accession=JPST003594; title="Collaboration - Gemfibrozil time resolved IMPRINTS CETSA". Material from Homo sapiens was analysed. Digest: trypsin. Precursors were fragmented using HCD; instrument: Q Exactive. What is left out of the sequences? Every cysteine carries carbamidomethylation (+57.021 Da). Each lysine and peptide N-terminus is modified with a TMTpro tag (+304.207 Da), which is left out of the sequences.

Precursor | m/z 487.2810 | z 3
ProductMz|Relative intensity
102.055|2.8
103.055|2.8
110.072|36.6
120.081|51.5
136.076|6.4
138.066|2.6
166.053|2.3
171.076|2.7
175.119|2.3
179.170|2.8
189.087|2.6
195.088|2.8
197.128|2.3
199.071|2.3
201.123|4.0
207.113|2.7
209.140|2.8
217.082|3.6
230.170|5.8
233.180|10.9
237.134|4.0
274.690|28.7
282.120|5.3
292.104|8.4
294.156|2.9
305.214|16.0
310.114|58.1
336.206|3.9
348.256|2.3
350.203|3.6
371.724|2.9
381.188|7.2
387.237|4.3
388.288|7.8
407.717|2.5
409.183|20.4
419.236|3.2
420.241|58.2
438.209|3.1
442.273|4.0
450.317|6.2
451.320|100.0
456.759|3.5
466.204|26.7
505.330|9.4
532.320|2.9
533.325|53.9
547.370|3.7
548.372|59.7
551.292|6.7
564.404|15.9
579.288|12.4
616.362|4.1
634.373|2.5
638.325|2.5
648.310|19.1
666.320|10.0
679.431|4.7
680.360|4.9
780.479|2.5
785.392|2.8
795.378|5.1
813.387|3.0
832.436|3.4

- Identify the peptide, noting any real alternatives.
  DLM(ox)TDLK
Estimated probability: 0.99

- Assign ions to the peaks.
  y1 (451.320), y2 (564.404), y3 (679.431), y4 (780.479), b1 (420.241), b2 (533.325), b3 (680.360), b3-CH4SO (616.362), b5-CH4SO (832.436), a2 (505.330), cleaved tag (305.214)

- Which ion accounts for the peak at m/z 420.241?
  What appears at m/z 420.241 is b1, namely the first residue (D), charge 1+.

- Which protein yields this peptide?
  Annexin A6 (ANXA6, P08133), residues 412 to 418.

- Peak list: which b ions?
  b1, b2 and b3.